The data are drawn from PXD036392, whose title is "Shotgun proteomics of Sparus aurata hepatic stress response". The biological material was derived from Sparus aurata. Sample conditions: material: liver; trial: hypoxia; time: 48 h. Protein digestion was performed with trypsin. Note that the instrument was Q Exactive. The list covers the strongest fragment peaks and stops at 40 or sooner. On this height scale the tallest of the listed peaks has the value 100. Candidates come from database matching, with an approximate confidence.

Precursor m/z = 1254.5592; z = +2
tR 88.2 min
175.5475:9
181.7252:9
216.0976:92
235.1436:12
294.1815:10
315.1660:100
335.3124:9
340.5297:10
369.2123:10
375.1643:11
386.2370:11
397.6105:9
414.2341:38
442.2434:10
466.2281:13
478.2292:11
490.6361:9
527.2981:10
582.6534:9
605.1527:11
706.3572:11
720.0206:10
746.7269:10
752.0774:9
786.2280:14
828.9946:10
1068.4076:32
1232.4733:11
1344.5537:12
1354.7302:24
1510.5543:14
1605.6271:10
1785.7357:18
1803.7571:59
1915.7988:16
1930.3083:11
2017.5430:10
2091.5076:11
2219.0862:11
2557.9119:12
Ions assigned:
mz,ion
294.1815,y2+ +FK
466.2281,y4+ +GD
1068.4076,y10+
1344.5537,y12+ +LY
1803.7571,y17+
216.0976,b2+ +TN
315.1660,b3+ +V
414.2341,b4+ +V
1785.7357,y17-H2O+
386.2370,a4+
Best match: TNVVYQPTSSSLYGGEDEDGDFK
Confidence: 0.90
Competing matches: none
Elemental formula: C108H158N26O43
Theoretical neutral mass: 2507.0976 Da
Mass error: +2.5 ppm
Cleavages seen: 8 of 22
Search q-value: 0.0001
Precursor neutral mass: 2507.104 Da